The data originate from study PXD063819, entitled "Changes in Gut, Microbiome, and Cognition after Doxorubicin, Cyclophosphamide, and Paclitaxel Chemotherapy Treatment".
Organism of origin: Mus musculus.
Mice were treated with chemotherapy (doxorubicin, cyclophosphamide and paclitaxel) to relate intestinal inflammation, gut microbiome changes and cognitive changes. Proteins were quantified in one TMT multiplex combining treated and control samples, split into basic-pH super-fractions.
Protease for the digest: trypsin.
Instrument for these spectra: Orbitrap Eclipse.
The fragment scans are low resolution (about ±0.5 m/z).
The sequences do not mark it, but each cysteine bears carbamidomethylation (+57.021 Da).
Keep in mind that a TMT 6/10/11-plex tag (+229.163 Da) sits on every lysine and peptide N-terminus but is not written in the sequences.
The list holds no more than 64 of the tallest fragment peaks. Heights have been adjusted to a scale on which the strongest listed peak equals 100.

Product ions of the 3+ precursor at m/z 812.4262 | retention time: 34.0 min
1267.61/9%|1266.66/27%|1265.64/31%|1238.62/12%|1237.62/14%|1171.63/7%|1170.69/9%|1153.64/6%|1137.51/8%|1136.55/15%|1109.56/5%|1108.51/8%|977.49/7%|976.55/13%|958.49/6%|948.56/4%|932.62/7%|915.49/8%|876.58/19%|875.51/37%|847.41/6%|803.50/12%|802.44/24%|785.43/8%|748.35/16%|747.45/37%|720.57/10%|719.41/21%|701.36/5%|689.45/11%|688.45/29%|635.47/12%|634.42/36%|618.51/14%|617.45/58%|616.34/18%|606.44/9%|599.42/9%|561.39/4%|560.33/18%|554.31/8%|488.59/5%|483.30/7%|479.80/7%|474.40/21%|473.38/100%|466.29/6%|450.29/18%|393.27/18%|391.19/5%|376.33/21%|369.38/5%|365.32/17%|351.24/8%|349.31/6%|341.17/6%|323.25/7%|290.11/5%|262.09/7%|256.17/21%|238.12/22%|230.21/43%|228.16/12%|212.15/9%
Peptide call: YGPSLQTCEPGTLNAGSPK, 99%
Elemental formula: C100[13C]8H173N25[15N]2O34S; Share of listed intensity explained: 71%; Bonds covered: 15 of 18; Source protein: Adhesion G-protein coupled receptor G7 (Adgrg7, Q8BM96); Protein positions: 98-116; Neutral mass: 2434.257 Da
Peaks accounted for: y1 +K 376.33 | y2 +P 473.38 | y3 +S 560.33 | y4 +G 617.45 | y5 +A 688.45 | y6 +N 802.44 | y7 +L 915.49 | y10 +PGT 1170.69 | b1 +Y 393.27 | b2 +G 450.29 | b4 +PS 634.42 | b5 +L 747.45 | b6 +Q 875.51 | b7 +T 976.55 | b8 +C 1136.55 | b9 +E 1265.64 | y4-H2O 599.42 | y6-NH3 785.43 | y10-NH3 1153.64 | b4-H2O 616.34 | b7-H2O 958.49 | b11-H2O²⁺ 701.36 | a1 365.32 | a7 948.56 | y2 13C 474.40 | y3 13C 561.39 | y4 13C 618.51 | b4 13C 635.47 | y5 13C 689.45 | b5 13C 748.35 | y6 13C 803.50 | b6 13C 876.58 | b7 13C 977.49 | b8 13C 1137.51 | y10 13C 1171.63 | b9 13C 1266.66